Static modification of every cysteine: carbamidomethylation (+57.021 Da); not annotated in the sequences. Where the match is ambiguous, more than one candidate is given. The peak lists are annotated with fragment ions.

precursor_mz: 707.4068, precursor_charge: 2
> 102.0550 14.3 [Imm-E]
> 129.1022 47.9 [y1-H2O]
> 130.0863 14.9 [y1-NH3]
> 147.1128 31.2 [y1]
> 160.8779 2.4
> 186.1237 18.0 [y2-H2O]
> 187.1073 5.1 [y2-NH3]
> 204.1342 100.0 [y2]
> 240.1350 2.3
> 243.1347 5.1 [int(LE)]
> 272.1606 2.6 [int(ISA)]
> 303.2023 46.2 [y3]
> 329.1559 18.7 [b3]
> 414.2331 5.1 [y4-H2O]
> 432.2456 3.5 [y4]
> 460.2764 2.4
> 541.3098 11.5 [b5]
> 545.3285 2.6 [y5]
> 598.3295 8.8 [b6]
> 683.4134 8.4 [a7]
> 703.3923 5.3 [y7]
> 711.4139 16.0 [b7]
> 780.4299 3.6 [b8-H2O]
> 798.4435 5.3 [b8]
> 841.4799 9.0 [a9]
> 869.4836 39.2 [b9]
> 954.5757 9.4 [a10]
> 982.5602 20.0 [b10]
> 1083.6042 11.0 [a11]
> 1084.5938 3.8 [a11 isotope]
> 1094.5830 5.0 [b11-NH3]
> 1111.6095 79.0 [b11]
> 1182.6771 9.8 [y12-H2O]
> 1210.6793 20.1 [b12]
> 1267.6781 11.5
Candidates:
1) RGDLVGISALEVGK - 99%
Mods: none; Precursor error: +0.2 ppm; Bond coverage: 10 of 13; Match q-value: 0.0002; Observed mass: 1412.799 Da; Residues whose order the peaks leave open: R1-D3, L4-V5

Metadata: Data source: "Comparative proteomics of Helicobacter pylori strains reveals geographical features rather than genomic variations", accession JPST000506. Conditions of this sample: organism: Helicobacter pylori. Cleavage enzyme: trypsin.